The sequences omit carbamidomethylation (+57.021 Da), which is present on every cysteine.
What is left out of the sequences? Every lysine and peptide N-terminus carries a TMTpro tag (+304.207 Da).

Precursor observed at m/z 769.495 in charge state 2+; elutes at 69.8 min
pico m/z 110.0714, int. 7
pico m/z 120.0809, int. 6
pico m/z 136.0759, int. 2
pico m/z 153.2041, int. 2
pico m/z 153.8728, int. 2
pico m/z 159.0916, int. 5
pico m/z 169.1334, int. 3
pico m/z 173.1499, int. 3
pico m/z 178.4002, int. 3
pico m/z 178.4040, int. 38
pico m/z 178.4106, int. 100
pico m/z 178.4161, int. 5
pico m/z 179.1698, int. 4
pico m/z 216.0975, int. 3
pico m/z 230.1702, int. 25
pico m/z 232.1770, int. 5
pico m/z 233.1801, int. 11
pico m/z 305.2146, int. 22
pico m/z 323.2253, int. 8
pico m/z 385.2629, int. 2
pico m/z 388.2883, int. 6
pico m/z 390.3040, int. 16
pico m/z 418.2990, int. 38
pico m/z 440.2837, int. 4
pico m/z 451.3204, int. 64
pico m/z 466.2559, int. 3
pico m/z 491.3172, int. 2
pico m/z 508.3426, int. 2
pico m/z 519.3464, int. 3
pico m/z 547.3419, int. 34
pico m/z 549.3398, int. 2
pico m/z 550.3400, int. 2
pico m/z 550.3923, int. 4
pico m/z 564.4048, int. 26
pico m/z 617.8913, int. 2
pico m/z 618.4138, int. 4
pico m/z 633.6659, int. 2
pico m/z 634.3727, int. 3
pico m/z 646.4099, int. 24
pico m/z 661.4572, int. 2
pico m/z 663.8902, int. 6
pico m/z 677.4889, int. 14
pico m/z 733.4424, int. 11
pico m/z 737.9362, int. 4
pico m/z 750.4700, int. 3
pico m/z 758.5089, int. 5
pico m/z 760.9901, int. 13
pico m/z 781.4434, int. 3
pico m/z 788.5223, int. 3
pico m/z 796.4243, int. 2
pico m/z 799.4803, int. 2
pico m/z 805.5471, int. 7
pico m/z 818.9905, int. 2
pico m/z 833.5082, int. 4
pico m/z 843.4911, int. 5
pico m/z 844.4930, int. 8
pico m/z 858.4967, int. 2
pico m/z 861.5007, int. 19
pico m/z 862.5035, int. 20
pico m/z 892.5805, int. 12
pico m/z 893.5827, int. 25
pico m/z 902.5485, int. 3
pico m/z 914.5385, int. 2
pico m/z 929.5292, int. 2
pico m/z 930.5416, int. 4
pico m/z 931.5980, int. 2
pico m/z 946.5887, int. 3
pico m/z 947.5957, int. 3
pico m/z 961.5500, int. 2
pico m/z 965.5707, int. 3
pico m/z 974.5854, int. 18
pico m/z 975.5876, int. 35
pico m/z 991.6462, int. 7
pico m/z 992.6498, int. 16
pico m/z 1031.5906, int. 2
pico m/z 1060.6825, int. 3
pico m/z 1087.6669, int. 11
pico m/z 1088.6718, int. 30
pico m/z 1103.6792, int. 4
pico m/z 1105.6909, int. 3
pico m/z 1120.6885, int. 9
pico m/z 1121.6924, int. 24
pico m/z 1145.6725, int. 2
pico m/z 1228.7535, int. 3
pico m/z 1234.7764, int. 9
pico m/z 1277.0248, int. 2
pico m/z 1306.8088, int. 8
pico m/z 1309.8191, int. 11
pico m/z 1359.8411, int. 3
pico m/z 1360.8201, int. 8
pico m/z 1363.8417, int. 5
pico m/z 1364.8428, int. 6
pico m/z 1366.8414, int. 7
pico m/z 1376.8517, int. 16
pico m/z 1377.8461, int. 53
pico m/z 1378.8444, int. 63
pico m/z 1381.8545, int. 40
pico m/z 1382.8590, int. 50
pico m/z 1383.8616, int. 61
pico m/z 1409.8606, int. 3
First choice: IEVSQLLK, 0.50 or LEVSQILK, 0.50
These differ only by I and L, which have the same mass.
Measured neutral mass: 1536.975 Da
Fragment annotation for the leading candidate: {"451.32": "y1 +K", "564.40": "y2 +L", "677.49": "y3 +L", "805.55": "y4 +Q", "892.58": "y5 +S", "991.65": "y6 +V", "1120.69": "y7 +E", "418.30": "b1 +I", "547.34": "b2 +E", "646.41": "b3 +V", "733.44": "b4 +S", "861.50": "b5 +Q", "974.59": "b6 +L", "1087.67": "b7 +L", "788.52": "y4-NH3", "843.49": "b5-H2O", "390.30": "a1", "519.35": "a2", "618.41": "a3", "833.51": "a5", "946.59": "a6", "305.21": "cleaved tag", "862.50": "b5 isotope", "947.60": "a6 isotope"}

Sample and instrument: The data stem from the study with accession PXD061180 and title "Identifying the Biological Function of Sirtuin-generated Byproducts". Biological source: Homo sapiens. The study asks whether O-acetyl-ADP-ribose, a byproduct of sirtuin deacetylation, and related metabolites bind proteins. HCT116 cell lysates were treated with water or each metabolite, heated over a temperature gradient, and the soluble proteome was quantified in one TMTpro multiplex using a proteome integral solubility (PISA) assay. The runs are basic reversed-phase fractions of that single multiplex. The protease used was trypsin. Fragmentation by HCD; spectra measured on Orbitrap Fusion Lumos.